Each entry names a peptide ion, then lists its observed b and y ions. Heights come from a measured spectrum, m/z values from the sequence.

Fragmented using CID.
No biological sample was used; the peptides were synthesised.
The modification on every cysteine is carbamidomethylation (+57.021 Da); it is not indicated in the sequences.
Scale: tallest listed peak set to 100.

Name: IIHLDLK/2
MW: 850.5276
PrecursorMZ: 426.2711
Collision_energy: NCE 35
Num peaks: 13
147.113 4 y1
227.175 9 b2
260.197 72 y2
313.187 30 y5++
364.234 9 b3
369.729 7 y6++
375.224 2 y3
477.318 2 b4
488.308 8 y4
592.345 100 b5
625.367 54 y5
705.429 3 b6
738.451 2 y6

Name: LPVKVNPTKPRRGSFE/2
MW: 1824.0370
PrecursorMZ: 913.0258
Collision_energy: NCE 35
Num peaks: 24
310.213 2 b3
438.307 4 b4
439.182 1 y4
537.376 5 b5
539.294 1 y9++
587.820 2 y10++
595.283 6 y5
644.841 3 y11++
651.419 11 b6
694.376 10 y12++
748.472 4 b7
758.423 7 y13++
765.965 2 b14++
807.957 5 y14++
839.499 25 b15++
848.437 100 y7
849.519 21 b8
856.484 10 y15++
976.532 2 y8
977.614 6 b9
1174.633 11 y10
1230.768 5 b11
1288.676 6 y11
1387.744 3 y12

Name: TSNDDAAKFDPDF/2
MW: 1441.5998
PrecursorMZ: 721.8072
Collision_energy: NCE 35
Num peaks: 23
281.113 3 y2
378.166 47 y3
418.157 4 b4
493.193 10 y4
533.184 9 b5
581.754 2 b11++
604.221 6 b6
627.767 7 y11++
639.268 36 b12++
640.261 15 y5
671.283 3 y12++
675.258 13 b7
768.356 33 y6
803.353 10 b8
839.393 26 y7
910.430 15 y8
950.421 15 b9
1025.457 12 y9
1065.448 100 b10
1140.484 6 y10
1162.501 1 b11
1254.527 5 y11
1277.528 3 b12

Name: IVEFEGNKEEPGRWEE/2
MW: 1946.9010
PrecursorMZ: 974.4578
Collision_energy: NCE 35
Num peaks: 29
342.202 3 b3
489.271 2 b4
618.313 3 b5
619.283 3 y4
637.294 1 y10++
665.320 3 b12++
675.335 1 b6
676.305 4 y5
730.326 8 y12++
743.370 10 b13++
773.358 100 y6
789.378 4 b7
803.860 32 y13++
836.410 6 b14++
868.382 24 y14++
900.931 23 b15++
902.400 29 y7
917.473 11 b8
1031.443 18 y8
1046.515 13 b9
1159.538 14 y9
1175.558 48 b10
1273.581 6 y10
1329.632 1 b12
1330.602 28 y11
1459.645 9 y12
1485.733 3 b13
1606.713 4 y13
1735.756 3 y14